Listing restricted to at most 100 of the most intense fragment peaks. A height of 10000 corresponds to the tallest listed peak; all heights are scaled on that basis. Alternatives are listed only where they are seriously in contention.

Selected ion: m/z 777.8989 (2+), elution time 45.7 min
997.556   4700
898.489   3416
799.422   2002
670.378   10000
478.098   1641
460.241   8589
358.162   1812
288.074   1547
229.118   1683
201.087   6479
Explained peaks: 201.09 -> b2, 229.12 -> internal-EV, 358.16 -> internal-EVE, 460.24 -> y4, 670.38 -> y6, 799.42 -> y7, 898.49 -> y8, 997.56 -> y9
Leading candidate: AEVEEVVEPLPSEK
Assignment confidence: 0.90
Formula: C68H111N15O26; Theoretical neutral mass: 1553.7825 Da; Matched intensity: 92%; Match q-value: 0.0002; Neutral mass: 1553.783 Da; Order taken from the database: A1-E2, V3-E5, P9-L10, P11-K14

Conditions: The sample was sourced from Canis lupus familiaris. Conditions of this sample: strain: MDCK; material: small extracellular vesicles (100,000 g pellet) from conditioned medium; medium: culture medium without fetal bovine serum. Protein cleavage by trypsin. Measurements were performed with Q Exactive as the instrument.